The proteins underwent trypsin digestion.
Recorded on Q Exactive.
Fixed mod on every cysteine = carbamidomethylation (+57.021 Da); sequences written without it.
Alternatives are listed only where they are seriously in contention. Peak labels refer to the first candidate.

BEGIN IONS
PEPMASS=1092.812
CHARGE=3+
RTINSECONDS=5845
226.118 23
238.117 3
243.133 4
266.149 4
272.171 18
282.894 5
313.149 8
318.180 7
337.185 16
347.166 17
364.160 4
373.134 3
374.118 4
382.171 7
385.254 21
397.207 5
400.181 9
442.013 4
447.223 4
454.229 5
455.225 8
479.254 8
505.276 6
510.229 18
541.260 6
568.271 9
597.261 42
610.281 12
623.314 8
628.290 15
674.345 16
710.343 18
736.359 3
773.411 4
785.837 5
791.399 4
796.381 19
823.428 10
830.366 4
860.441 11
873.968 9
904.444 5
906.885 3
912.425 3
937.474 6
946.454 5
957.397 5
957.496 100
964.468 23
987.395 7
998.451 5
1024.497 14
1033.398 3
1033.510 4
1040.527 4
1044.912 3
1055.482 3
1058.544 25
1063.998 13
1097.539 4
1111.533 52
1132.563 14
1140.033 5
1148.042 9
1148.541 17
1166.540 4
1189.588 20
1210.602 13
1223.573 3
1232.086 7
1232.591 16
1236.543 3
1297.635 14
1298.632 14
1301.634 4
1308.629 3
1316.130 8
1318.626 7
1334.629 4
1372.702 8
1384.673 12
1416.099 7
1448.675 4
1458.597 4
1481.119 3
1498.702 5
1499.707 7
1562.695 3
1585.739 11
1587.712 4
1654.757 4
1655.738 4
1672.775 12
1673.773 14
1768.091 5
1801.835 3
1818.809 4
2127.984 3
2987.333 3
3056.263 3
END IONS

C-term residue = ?
R (arginine).

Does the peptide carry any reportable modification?
Nope.

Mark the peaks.
- y2, 272.171
- y3, 385.254
- y6, 674.345
- y7, 773.411
- y8, 860.441
- y9, 957.496
- y9++, 479.254
- y10, 1058.544
- y11, 1189.588
- y12, 1318.626
- y14, 1562.695
- y16, 1818.809
- y22++, 1236.543
- b3, 318.180
- b4, 447.223
- b13, 1458.597
- y10-H2O, 1040.527
- int. EDQ, 373.134
- int. DEE, 374.118

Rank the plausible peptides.
GFLEDQDATDHTQQQDEEMTPSVSSDIPR
Probability correct: 0.99